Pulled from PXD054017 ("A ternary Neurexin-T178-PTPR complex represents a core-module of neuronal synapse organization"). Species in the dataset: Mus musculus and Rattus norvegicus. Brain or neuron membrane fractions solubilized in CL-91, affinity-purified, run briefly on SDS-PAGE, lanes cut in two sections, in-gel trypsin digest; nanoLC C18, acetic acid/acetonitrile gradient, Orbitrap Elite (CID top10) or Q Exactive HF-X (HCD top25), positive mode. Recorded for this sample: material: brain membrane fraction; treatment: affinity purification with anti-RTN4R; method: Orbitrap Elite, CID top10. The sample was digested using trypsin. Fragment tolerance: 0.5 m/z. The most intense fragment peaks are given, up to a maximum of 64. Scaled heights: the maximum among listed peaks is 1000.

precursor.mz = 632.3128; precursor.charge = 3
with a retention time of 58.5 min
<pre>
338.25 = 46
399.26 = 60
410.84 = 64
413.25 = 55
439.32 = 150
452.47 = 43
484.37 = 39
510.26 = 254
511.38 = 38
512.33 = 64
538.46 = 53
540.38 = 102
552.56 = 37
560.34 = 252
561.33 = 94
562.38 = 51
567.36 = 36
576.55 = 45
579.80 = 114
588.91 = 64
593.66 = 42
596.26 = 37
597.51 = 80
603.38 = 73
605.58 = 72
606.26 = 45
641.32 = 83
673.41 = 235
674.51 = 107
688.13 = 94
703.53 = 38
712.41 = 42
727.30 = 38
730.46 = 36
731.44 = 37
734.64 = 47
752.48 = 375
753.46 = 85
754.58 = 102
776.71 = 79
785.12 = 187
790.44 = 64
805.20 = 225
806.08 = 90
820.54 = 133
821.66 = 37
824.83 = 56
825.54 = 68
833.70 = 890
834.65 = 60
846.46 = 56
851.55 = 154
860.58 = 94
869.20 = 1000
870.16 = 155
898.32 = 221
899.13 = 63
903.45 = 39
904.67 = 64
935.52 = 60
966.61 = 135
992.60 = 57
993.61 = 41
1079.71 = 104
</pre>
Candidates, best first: {"SAAPH(cam)PGDIGDFINEGLK": 0.65, "SAAPHPGD(cam)IGDFINEGLK": 0.10}
Too few site-determining ions to place the modification firmly.
Observed mass: 1893.917 Da
What each peak is (best match): {"y5": 560.34, "y6": 673.41, "y7": 820.54, "y8": 935.52, "y9": 992.60, "y13^2+": 688.13, "y14^2+": 785.12, "y15^2+": 833.70, "y16^2+": 869.20, "y16^3+": 579.80, "y17^2+": 904.67, "b8": 790.44, "b9": 903.45, "b9^2+": 452.47, "b11^2+": 538.46, "y5 isotope": 561.33, "y6 isotope": 674.51, "y7 isotope": 821.66, "y9 isotope": 993.61}